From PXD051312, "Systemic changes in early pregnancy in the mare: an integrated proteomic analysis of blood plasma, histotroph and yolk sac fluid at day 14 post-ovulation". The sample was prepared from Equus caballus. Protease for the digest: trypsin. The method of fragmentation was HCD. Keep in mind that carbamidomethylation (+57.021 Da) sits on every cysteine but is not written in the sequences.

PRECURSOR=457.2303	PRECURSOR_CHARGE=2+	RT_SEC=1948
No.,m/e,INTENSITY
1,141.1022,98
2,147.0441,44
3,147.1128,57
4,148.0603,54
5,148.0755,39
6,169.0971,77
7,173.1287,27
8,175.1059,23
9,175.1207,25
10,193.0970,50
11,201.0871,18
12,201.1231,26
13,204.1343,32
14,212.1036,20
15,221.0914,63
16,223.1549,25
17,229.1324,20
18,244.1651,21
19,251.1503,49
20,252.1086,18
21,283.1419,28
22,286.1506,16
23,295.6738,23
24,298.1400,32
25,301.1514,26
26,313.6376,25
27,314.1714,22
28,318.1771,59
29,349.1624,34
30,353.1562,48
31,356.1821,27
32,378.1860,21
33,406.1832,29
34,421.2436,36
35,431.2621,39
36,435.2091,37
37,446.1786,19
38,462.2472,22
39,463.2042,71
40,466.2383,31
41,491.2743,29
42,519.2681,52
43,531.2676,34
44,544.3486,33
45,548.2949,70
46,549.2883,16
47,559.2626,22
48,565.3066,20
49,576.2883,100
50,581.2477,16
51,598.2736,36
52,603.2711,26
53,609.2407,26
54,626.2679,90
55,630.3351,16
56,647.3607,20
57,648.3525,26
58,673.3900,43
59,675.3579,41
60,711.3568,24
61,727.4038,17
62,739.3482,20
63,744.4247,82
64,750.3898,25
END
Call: YGGPNHIVG
How sure: low
Could also be: none
Precursor neutral mass: 912.446 Da
Peak assignments: 175.1059 -> y2 +VG, 750.3898 -> y8, 221.0914 -> b2 +YG, 626.2679 -> b6, 313.6376 -> b6(2+), 739.3482 -> b7 +I, 609.2407 -> b6-NH3, 193.0970 -> a2, 598.2736 -> a6, 711.3568 -> a7